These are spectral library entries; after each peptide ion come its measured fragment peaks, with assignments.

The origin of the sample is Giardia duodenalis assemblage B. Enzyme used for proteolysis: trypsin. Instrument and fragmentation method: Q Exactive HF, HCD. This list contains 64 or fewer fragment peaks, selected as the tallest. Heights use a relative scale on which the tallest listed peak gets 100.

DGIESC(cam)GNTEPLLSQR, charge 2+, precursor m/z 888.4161
1) 129.102,3.5
2) 133.043,4.3 [Imm-C(cam)]
3) 143.118,2.3 [int. GI-CO]
4) 171.113,3.9 [int. GI]
5) 173.056,3.0 [b2+]
6) 175.119,13.2 [y1+]
7) 199.071,2.7
8) 201.124,2.4 [int. LS]
9) 216.098,3.1 [int. NT]
10) 229.118,2.9
11) 240.134,4.3
12) 243.134,4.3 [int. IE]
13) 248.070,4.4 [int. SC(cam)]
14) 258.145,14.0 [a3+]
15) 286.140,24.5 [b3+]
16) 300.156,3.3 [int. GIE]
17) 302.337,5.3
18) 303.178,10.0 [y2+]
19) 328.151,3.3 [int. TEP]
20) 332.102,3.0 [int. C(cam)GN]
21) 341.091,3.3
22) 355.161,2.2
23) 359.101,4.7
24) 387.189,3.1 [a4+]
25) 390.209,52.4 [y3+]
26) 390.267,2.2
27) 415.185,8.5 [b4+]
28) 419.131,3.0
29) 484.205,2.8 [b5-H2O+]
30) 502.214,3.7 [b5+]
31) 503.294,16.5 [y4+]
32) 531.152,2.2
33) 613.205,2.7
34) 614.189,2.5
35) 616.380,4.8 [y5+]
36) 631.211,4.4
37) 632.205,2.5
38) 644.233,3.4 [b6-H2O+]
39) 649.225,2.8
40) 662.240,2.3 [b6+]
41) 696.405,4.3 [y6-NH3+]
42) 713.430,100.0 [y6+]
43) 714.305,2.1
44) 761.243,2.2
45) 842.474,19.6 [y7+]
46) 943.522,23.1 [y8+]
47) 1028.354,2.7
48) 1040.533,3.1 [y9-NH3+]
49) 1045.396,2.7 [b10-H2O+]
50) 1046.377,3.2 [b10-NH3+]
51) 1057.564,9.4 [y9+]
52) 1063.394,3.2 [b10+]
53) 1096.580,2.3 [y10-H2O+]
54) 1097.563,5.7 [y10-NH3+]
55) 1114.587,42.2 [y10+]
56) 1176.521,4.0
57) 1257.585,3.0 [y11-NH3+]
58) 1274.614,23.7 [y11+]
59) 1343.626,3.5 [y12-H2O+]
60) 1344.626,5.3 [y12-NH3+]
61) 1361.649,35.3 [y12+]
62) 1472.671,2.7 [y13-H2O+]
63) 1473.665,4.1 [b14+]
64) 1490.695,11.6 [y13+]
Confidence: 0.99

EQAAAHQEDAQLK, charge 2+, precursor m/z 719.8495
1) 101.072,20.4 [Imm-Q]
2) 102.055,13.6 [a1+]
3) 110.072,49.0 [Imm-H]
4) 129.066,26.6
5) 129.102,48.5 [y1-H2O+]
6) 130.086,27.4 [y1-NH3+]
7) 147.076,20.5
8) 147.113,62.1 [y1+]
9) 175.119,42.6
10) 200.103,11.9 [int. QA]
11) 212.102,10.2
12) 216.388,40.3
13) 232.075,11.2
14) 240.098,59.2 [b2-H2O+]
15) 241.081,11.9 [b2-NH3+]
16) 258.108,40.6 [b2+]
17) 260.196,57.0 [y2+]
18) 302.339,15.4
19) 311.135,71.9 [b3-H2O+]
20) 320.134,12.9
21) 329.144,24.1 [b3+]
22) 338.141,24.2
23) 359.240,13.5
24) 361.118,17.5
25) 382.173,27.4 [b4-H2O+]
26) 400.181,16.5 [b4+]
27) 459.291,58.5 [y4+]
28) 474.203,14.7
29) 484.743,20.8 [y8++]
30) 485.284,100.0
31) 510.195,10.3 [int. HQED]
32) 520.262,10.9 [y9++]
33) 535.228,11.5
34) 553.238,11.9
35) 574.318,15.8 [y5+]
36) 581.228,10.0
37) 590.267,15.8 [b6-H2O+]
38) 591.296,18.7 [y11++]
39) 608.278,18.9 [b6+]
40) 619.301,11.8
41) 628.341,15.2
42) 640.268,9.8
43) 701.337,12.8
44) 702.328,31.1
45) 703.362,27.8 [y6+]
46) 710.841,67.3 [precursor-H2O++]
47) 736.332,12.4 [b7+]
48) 798.405,20.8
49) 814.393,13.6 [y7-NH3+]
50) 831.426,38.9 [y7+]
51) 865.398,10.1
52) 885.439,14.2
53) 962.389,20.5 [b9-H2O+]
54) 968.477,66.7 [y8+]
55) 980.398,15.8 [b9+]
56) 1033.429,16.3 [b10-H2O+]
57) 1039.518,44.4 [y9+]
58) 1051.456,19.6 [b10+]
59) 1100.536,20.4
60) 1101.522,13.8
61) 1110.561,28.1 [y10+]
62) 1161.502,23.0 [b11-H2O+]
63) 1179.507,21.3 [b11+]
64) 1181.582,26.1 [y11+]
Confidence: 0.99